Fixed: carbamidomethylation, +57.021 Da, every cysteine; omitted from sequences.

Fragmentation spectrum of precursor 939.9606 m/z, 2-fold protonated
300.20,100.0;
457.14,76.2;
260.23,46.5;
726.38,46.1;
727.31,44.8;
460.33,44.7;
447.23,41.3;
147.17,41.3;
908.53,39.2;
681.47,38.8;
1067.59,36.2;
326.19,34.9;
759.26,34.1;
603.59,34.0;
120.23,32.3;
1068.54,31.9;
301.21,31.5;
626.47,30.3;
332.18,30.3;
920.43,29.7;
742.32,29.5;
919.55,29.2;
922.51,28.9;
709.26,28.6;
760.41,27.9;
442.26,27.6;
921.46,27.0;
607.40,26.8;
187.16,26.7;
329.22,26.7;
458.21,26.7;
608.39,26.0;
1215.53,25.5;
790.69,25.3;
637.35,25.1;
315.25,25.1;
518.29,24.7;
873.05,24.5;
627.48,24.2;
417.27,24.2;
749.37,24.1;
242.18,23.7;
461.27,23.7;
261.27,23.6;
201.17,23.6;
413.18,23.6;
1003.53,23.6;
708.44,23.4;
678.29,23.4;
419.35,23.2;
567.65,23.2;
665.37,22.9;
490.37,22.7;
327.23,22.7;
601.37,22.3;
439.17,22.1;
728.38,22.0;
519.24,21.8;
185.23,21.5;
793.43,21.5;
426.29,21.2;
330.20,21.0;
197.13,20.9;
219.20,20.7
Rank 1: ADLFAM[Oxidation]FM[Oxidation]QNAFSLLK (firm)
Mods: oxidation on M6 and oxidation on M8 | Molecular formula: C86H131N19O24S2 | Mass error: +0.6 ppm | Explained intensity: 33% | Bonds covered: 11 of 15 | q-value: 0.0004 | Measured neutral mass: 1877.907 Da | Residues the ladder does not order: A1-D2, Q9-A11, S13-L14
Fragment ions: 147.17 [y1 +K], 260.23 [y2 +L], 460.33 [y4 +SL], 607.40 [y5 +F], 920.43 [y8 +QNA], 1067.59 [y9 +M[Oxidation]], 681.47 [y11^2+ +M[Oxidation]F], 790.69 [y13^2+ +FA], 187.16 [b2 +AD], 300.20 [b3 +L], 447.23 [b4 +F], 518.29 [b5 +A], 665.37 [b6 +M[Oxidation]], 242.18 [y2-18], 419.35 [a4], 490.37 [a5], 637.35 [a6], 120.23 [imm(F)]

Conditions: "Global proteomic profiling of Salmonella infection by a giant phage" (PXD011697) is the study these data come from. Proteins were proteolysed with trypsin. The measurements were made on Orbitrap Fusion Lumos. MS2 resolution: low (0.5 m/z tolerance).